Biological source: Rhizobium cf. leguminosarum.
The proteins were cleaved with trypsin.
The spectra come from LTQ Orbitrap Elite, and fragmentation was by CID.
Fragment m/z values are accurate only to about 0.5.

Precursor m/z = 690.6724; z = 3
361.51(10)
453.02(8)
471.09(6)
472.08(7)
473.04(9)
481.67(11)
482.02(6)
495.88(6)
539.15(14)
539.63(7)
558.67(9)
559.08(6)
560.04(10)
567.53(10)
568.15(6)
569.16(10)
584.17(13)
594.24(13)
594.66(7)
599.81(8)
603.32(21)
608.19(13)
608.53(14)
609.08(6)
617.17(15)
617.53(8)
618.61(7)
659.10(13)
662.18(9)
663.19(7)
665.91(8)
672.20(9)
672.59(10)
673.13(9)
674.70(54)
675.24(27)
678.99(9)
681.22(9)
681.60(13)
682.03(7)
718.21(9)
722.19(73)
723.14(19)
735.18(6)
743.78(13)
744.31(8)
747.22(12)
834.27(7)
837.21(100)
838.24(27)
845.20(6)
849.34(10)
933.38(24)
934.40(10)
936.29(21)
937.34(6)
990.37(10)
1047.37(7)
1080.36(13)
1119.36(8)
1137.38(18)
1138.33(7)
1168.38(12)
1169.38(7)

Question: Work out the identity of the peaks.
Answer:
722.19 → y6
361.51 → y6++
837.21 → y7
936.29 → y8
1080.36 → y10
1137.38 → y11
569.16 → y11++
662.18 → y13++
743.78 → y14++
471.09 → b4
584.17 → b5
747.22 → b6
834.27 → b7
933.38 → b8
990.37 → b9
495.88 → b9++
1047.37 → b10
567.53 → b11++
617.17 → b12++
674.70 → b13++
845.20 → b16++
1119.36 → y11-H2O
453.02 → b4-H2O
558.67 → b11-H2O++
608.19 → b12-H2O++ or y5-NH3
838.24 → y7 M+1
934.40 → b8 M+1
937.34 → y8 M+1
1138.33 → y11 M+1

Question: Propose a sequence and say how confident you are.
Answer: LKDNIYSVGGSVDPEDAYK 0.99

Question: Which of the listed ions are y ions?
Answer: y6, y7, y8, y10, y11, y13 and y14.

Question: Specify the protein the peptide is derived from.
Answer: Peptidase M3 (A4A59_01905, A0A154IM39, Rhizobium leguminosarum), residues 648 to 666 (other genes whose proteins hold it: 14).

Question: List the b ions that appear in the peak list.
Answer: b4, b5, b6, b7, b8, b9, b10, b11, b12, b13 and b16.